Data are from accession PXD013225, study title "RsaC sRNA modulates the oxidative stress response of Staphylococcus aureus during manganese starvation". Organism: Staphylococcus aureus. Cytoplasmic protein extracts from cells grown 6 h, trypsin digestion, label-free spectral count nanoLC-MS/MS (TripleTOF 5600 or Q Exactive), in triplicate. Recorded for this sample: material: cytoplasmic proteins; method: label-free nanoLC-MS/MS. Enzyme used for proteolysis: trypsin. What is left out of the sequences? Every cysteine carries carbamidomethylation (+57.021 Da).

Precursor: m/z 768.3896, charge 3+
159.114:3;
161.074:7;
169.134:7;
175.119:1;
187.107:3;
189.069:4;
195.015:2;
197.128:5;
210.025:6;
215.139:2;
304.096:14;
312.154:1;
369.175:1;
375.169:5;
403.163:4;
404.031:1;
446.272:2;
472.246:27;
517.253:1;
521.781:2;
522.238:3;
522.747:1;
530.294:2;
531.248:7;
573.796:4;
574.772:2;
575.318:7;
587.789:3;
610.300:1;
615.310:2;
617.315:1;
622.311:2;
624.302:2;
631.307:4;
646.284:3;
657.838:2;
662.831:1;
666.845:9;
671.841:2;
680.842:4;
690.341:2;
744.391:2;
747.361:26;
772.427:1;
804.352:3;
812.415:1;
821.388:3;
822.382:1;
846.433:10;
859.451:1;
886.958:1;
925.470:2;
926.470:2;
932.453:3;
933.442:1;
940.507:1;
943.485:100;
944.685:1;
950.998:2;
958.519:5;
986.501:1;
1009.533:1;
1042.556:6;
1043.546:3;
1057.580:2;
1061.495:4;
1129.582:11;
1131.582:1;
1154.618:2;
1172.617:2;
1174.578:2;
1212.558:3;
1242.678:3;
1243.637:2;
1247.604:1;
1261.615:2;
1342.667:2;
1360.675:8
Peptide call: GMDVKDTGKEISVPVGDETLGR (confident, 99%)
Elemental formula: C96H163N27O36S | Precursor error: -0.2 ppm | Matched intensity: 81% | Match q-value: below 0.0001 | Species: Staphylococcus aureus
Fragment annotation:
internal SV-CO 159.114
a(2) 161.074
internal VP-CO 169.134
y(1) 175.119
internal SV 187.107
b(2) 189.069
internal VP 197.128
internal TL 215.139
b(3) 304.096
internal PVGD 369.175
a(4) 375.169
b(4) 403.163
y(4) 446.272
y(9)^2 472.246
y(10)^2 521.781
b(10)-H2O^2 522.238
b(10)^2 531.248
y(5) 575.318
b(11)^2 587.789
b(12)-H2O^2 622.311
b(12)^2 631.307
b(6) 646.284
b(13)-H2O^2 671.841
b(13)^2 680.842
y(6) 690.341
y(7) 747.361
b(8) 804.352
y(8) 846.433
y(17)^2 886.958
y(9)-H2O 925.470
y(9)-NH3 926.470
b(9) 932.453
y(9) 943.485
y(18)^2 950.998
y(10) 1042.556
b(10) 1061.495
y(11) 1129.582
b(11) 1174.578
y(12) 1242.678
b(12) 1261.615
b(13)-H2O 1342.667
b(13) 1360.675